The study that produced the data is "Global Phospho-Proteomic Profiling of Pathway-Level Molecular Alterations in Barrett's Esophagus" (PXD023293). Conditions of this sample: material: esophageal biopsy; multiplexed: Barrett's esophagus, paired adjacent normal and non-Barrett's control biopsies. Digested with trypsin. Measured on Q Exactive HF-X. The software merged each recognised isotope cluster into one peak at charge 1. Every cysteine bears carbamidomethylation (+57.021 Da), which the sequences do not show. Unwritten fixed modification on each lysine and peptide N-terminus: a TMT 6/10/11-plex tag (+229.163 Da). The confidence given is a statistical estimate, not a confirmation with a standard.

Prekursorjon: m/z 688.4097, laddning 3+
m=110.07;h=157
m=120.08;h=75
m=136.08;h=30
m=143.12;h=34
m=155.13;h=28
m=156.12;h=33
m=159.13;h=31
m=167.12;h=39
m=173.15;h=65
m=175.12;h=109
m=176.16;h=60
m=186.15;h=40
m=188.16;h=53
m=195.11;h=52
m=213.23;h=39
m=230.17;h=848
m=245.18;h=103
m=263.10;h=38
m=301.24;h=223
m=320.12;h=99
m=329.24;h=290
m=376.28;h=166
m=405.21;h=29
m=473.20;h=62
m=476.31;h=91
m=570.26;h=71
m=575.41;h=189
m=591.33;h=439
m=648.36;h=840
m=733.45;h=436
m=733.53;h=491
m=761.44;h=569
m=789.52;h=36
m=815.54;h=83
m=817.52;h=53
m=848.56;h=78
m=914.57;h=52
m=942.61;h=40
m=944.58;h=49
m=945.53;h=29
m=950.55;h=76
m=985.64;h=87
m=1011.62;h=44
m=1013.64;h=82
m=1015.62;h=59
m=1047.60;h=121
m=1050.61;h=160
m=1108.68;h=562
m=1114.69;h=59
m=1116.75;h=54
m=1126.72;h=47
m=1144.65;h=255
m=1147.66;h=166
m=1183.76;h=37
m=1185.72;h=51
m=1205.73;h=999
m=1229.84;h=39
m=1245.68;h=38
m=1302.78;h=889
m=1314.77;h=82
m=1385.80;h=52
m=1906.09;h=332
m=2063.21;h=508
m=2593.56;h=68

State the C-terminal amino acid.
K = lysine.

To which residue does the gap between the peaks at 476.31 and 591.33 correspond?
They sit 115.02 apart, and that matches aspartate (D) (residue mass 115.03).

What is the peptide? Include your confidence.
VFDGIPPPYDKK [near certain]

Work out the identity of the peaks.
y1 = 376.28 | y2 = 733.53 | y3 = 848.56 | y4 = 1011.62 | y5 = 1108.68 | y6 = 1205.73 | y7 = 1302.78 | b1 = 329.24 | b2 = 476.31 | b3 = 591.33 | b4 = 648.36 | b5 = 761.44 | a1 = 301.24 | a5 = 733.45 | parent = 2063.21 | internal-PP-CO = 167.12 | internal-PP = 195.11 | internal-FD = 263.10 | internal-FDG = 320.12 | internal-PPYD = 473.20 | internal-PPPYD = 570.26 | immonium F = 120.08 | immonium Y = 136.08 | intact tag = 230.17

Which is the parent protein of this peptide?
Large ribosomal subunit protein uL13 (RPL13A, P40429), residues 104 to 115; it is shared, with other genes numbering 1.